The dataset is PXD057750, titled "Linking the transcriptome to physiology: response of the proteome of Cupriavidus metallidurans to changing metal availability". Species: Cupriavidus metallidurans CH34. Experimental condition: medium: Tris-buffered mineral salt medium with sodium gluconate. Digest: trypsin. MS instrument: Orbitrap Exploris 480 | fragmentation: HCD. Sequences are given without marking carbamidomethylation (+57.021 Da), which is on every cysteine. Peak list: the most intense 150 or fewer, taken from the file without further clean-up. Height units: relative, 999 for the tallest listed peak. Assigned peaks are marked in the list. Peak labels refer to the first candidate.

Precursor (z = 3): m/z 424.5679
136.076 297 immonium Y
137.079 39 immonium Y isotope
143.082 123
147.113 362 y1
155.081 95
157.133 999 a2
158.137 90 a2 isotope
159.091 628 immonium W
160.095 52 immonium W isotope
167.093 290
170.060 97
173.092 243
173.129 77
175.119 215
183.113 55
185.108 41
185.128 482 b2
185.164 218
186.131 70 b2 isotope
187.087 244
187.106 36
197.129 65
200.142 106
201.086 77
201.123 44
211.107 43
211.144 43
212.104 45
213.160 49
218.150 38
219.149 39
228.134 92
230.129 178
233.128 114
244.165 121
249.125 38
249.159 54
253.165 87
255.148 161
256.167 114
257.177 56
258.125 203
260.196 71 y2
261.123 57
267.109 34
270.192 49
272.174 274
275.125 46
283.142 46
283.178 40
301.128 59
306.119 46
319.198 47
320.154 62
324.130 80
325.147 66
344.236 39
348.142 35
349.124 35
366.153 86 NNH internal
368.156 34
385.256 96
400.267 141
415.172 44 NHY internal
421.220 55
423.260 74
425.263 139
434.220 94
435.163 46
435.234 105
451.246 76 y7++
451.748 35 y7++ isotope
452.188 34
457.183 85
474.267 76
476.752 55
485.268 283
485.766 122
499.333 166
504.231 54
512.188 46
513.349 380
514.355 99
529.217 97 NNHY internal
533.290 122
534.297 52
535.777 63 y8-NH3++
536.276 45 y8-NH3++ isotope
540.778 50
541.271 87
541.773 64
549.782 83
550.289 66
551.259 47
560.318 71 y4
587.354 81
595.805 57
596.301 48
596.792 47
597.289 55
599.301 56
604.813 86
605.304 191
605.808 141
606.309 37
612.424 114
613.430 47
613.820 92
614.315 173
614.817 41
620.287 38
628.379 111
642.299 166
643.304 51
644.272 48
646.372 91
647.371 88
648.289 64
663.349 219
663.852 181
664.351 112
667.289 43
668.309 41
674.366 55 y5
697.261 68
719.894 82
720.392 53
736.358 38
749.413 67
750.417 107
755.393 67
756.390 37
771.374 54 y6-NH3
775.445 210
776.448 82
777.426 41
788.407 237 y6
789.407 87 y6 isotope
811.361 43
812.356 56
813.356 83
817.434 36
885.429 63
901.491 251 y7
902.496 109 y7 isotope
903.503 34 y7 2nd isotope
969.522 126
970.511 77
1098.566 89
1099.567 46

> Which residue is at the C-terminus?
Lysine, symbol K.

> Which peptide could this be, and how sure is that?
LAWLNNHYIK 99%